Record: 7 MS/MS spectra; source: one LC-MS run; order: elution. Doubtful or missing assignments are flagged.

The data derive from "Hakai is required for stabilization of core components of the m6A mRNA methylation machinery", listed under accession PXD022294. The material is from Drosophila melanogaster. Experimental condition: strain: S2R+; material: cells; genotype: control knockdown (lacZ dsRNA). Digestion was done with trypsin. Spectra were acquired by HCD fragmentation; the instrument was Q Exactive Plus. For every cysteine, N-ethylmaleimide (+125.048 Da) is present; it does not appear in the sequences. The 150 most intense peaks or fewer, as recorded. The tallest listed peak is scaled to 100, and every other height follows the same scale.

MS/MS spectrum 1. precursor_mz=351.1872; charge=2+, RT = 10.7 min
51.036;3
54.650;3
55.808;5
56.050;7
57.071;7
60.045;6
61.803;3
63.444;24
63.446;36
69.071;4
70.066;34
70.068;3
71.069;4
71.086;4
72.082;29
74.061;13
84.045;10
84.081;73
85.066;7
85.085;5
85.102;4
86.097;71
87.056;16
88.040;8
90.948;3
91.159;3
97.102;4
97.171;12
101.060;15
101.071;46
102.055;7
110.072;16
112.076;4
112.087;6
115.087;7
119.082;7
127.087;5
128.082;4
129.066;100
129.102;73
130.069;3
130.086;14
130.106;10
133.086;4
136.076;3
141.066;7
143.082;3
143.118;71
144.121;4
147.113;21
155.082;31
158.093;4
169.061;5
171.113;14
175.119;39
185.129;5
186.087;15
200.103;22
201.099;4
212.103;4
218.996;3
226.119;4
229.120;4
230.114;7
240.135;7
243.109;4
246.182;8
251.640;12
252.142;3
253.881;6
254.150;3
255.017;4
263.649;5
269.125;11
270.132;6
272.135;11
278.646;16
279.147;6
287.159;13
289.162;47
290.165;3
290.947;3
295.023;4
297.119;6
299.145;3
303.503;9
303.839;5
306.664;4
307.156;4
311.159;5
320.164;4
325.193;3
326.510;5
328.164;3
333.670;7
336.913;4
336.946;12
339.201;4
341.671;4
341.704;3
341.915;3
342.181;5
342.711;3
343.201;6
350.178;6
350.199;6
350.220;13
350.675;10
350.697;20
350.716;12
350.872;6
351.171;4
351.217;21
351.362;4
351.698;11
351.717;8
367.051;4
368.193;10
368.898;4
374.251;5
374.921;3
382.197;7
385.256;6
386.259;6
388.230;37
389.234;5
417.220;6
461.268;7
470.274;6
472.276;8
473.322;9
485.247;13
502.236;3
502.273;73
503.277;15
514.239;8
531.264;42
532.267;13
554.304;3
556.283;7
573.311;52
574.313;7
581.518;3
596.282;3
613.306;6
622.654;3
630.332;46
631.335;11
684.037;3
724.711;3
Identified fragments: y1 (175.119) | y2 (289.162) | y3 (388.230) | y4 (502.273) | y4²⁺ (251.640) | y5 (573.311) | y5²⁺ (287.159) | y6 (630.332) | b2 (129.066) | b3 (200.103) | y1-NH3 (158.093) | y2-NH3 (272.135) | y4-NH3 (485.247) | y5-NH3 (556.283) | y5-NH3²⁺ (278.646) | y6-NH3 (613.306) | y6-NH3²⁺ (307.156) | b4-NH3 (297.119) | a2 (101.071) | p-H2O²⁺ (342.181) | int. GAN (243.109) | int. NVN (328.164) | imm V (72.082) | imm N (87.056) | imm R-NH3 (112.087) | b2 iso1 (130.069) | y4²⁺ iso1 (252.142) | y5-NH3²⁺ iso1 (279.147) | y2 iso1 (290.165) | y3 iso1 (389.234) | y4 iso1 (503.277) | y5 iso1 (574.313) | y6 iso1 (631.335)
Interpretation: AGANVNR (95%)
Molecular formula: C27H48N12O10
Cleavages seen: 6 of 6

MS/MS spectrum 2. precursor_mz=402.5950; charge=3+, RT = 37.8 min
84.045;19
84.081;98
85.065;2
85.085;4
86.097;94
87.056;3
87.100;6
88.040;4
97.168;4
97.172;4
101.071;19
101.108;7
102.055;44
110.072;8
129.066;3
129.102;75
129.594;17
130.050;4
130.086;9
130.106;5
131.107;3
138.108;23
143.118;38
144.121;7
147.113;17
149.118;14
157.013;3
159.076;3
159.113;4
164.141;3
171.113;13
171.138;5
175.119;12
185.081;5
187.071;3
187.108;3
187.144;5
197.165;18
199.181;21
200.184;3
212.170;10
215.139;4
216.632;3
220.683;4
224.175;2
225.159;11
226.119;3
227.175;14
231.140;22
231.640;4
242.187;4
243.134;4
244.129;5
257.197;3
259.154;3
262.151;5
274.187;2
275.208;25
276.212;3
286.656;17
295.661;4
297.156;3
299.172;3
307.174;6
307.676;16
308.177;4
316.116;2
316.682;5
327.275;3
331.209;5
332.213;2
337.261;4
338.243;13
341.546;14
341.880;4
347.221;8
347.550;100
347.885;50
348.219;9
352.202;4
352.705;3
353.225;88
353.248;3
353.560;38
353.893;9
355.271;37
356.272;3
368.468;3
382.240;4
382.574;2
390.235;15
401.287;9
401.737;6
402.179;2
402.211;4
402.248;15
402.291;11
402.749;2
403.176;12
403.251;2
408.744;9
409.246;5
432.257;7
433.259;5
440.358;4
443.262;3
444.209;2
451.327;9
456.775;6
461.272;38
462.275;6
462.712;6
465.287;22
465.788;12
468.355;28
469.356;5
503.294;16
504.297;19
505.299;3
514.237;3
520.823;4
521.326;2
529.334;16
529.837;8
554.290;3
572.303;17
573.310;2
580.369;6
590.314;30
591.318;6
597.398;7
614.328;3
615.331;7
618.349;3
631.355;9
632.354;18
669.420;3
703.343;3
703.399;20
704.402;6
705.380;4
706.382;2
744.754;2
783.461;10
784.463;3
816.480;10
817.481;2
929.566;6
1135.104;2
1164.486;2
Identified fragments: none made
Interpretation: not identified
A peptide near this m/z would explain some peaks: GLQATGVR, charge 2, m/z 401.23; its peaks: b2 (171.113) | y1 (175.119) | y2 (274.187) | b3 (299.172) | y3 (331.209) | y4 (432.257) | y5 (503.294) | y6 (631.355)

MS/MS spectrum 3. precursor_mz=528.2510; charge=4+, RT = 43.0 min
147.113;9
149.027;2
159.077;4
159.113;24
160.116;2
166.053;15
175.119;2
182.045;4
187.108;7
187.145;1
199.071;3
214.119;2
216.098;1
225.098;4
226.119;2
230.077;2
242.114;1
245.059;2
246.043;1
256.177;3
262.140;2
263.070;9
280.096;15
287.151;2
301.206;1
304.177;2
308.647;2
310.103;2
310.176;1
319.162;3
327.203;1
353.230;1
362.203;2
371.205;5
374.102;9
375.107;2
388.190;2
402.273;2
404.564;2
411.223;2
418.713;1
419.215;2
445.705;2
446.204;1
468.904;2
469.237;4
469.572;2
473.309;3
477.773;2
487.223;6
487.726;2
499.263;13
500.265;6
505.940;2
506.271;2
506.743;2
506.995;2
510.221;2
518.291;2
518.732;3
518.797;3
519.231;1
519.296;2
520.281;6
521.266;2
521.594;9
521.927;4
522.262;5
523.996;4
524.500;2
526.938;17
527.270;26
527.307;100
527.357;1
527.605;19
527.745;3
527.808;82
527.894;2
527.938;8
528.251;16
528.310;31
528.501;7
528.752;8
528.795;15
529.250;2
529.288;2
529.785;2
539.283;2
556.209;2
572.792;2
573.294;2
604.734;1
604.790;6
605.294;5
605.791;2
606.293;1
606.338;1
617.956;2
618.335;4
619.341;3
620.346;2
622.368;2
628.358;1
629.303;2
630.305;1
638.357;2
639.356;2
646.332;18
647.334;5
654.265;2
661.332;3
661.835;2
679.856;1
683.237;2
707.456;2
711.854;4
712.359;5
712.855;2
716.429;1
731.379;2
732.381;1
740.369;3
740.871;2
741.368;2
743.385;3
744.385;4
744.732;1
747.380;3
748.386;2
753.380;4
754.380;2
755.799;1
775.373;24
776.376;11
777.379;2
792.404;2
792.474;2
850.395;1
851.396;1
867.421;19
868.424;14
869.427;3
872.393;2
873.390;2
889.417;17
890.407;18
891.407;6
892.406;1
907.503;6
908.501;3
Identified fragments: y1 (147.113) | y4 (402.273) | y5 (473.309) | y6²⁺ (301.206) | y7 (716.429) | y12²⁺ (606.338) | y12³⁺ (404.564) | y18³⁺ (629.303) | b2 (225.098) | b6 (683.237) | b11²⁺ (604.734) | b12²⁺ (654.265) | p-NH3⁴⁺ (523.996) | p⁴⁺ (528.251) | p⁴⁺ iso1 (528.501) | p⁴⁺ iso2 (528.752)
Interpretation: SHDNNDESHTAVSDKAAALK (90%)
Molecular formula: C85H136N28O35
Cleavages seen: 10 of 19

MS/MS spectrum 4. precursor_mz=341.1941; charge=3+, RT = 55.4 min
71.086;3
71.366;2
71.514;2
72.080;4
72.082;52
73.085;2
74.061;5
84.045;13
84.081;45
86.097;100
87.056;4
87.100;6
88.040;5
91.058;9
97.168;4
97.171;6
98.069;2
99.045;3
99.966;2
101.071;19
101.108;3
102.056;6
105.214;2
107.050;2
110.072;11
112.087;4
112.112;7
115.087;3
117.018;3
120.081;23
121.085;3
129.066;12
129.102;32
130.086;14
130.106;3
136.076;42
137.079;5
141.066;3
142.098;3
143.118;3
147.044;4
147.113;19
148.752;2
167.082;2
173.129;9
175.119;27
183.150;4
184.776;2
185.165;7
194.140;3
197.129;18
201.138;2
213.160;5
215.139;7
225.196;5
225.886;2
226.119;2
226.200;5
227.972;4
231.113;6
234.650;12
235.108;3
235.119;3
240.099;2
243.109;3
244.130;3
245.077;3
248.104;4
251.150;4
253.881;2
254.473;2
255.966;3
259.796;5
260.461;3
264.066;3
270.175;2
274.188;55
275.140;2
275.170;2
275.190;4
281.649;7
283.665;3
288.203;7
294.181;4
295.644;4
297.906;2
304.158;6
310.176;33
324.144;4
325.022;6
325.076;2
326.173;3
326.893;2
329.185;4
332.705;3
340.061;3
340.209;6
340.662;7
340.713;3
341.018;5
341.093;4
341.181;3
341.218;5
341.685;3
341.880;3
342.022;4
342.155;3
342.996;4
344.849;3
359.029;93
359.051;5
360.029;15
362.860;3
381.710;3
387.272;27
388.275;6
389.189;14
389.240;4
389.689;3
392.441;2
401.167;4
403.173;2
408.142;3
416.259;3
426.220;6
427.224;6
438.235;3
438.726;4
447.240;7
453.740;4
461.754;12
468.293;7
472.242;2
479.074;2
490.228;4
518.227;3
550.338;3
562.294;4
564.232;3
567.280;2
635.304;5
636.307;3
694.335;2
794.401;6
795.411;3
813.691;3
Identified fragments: y1 (175.119) | y2 (274.188) | y3 (387.272) | y3²⁺ (194.140) | y4 (550.338) | y6 (794.401) | y7²⁺ (461.754) | b4 (472.242) | b5 (635.304) | y6-NH3²⁺ (389.189) | b3-NH3 (326.173) | int. DEY (408.142) | imm V (72.082) | imm E-H2O (84.045) | imm K-NH3 (84.081) | imm L/I (86.097) | imm D (88.040) | imm K (101.108) | imm E (102.056) | imm R-NH3 (112.087) | imm Y (136.076) | imm V iso1 (73.085) | imm L/I iso1 (87.100) | imm Y iso1 (137.079) | y2 iso1 (275.190) | y3 iso1 (388.275) | y6-NH3²⁺ iso1 (389.689) | b5 iso1 (636.307) | y6 iso1 (795.411)
Interpretation: VKDEYLVR (80%)

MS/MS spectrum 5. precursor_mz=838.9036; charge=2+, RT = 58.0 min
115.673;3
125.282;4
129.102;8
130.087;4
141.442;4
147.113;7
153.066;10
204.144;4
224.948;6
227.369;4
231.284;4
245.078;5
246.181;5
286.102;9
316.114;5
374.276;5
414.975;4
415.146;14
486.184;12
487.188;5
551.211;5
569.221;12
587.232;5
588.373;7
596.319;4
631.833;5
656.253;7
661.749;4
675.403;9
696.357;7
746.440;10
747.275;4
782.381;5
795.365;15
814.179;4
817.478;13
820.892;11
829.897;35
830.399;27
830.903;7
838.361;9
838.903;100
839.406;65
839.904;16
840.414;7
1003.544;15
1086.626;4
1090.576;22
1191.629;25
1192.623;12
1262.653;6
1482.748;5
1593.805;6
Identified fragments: none made
Interpretation: no peptide assigned

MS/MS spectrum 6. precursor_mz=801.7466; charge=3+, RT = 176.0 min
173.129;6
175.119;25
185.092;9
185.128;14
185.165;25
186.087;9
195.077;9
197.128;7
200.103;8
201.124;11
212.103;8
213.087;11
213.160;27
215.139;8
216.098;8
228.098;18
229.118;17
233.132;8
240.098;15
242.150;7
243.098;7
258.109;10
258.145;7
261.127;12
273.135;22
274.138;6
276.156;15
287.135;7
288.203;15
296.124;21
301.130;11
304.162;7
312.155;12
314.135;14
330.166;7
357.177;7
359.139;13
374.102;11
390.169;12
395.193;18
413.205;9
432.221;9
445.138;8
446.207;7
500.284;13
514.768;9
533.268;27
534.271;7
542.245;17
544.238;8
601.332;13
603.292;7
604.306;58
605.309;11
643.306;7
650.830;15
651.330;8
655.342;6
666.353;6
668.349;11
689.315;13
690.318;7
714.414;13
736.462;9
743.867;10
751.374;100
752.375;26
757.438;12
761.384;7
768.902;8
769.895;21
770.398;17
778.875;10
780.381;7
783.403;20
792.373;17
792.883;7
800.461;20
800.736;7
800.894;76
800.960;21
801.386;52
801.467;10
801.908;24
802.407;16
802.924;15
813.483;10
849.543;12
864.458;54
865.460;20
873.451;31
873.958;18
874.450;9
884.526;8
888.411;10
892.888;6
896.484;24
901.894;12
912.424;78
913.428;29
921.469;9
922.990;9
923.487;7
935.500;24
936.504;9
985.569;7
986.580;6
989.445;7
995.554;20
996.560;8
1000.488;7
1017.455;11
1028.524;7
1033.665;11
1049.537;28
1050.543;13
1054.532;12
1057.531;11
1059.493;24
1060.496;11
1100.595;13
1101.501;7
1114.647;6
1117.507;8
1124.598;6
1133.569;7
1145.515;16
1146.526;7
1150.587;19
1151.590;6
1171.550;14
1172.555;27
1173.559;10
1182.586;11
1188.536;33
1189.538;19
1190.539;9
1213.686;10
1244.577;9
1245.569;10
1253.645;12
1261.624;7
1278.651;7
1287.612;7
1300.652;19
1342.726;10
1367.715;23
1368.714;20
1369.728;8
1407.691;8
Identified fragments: none made
Interpretation: unidentified

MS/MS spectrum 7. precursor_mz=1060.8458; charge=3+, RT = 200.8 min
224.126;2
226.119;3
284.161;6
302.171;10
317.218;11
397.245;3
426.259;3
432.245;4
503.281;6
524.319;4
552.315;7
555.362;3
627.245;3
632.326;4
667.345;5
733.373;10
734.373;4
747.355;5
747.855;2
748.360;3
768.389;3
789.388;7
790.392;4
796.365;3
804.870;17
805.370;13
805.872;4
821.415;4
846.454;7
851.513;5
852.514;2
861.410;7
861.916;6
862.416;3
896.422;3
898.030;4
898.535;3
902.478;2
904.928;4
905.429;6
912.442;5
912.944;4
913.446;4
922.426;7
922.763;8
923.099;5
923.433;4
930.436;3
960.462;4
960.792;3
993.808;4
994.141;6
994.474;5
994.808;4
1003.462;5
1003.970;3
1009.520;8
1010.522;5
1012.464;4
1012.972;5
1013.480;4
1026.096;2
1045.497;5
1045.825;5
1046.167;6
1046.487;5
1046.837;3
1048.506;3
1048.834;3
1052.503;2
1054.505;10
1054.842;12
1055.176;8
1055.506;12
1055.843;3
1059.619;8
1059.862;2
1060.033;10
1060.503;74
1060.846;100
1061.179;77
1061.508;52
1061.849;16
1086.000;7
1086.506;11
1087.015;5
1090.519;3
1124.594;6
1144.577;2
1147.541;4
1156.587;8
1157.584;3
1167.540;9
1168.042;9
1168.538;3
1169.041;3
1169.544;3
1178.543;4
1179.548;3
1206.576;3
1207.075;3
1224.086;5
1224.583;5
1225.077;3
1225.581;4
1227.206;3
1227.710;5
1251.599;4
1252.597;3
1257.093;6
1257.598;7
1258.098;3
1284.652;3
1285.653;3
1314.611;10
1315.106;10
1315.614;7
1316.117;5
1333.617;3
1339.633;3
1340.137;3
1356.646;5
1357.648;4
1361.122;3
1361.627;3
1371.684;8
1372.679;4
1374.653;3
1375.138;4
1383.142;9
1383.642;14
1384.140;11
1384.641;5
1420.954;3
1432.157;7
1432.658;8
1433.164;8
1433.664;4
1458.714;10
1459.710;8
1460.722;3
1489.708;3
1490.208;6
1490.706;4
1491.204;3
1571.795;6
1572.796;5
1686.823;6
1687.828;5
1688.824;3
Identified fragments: none made
Interpretation: no peptide assigned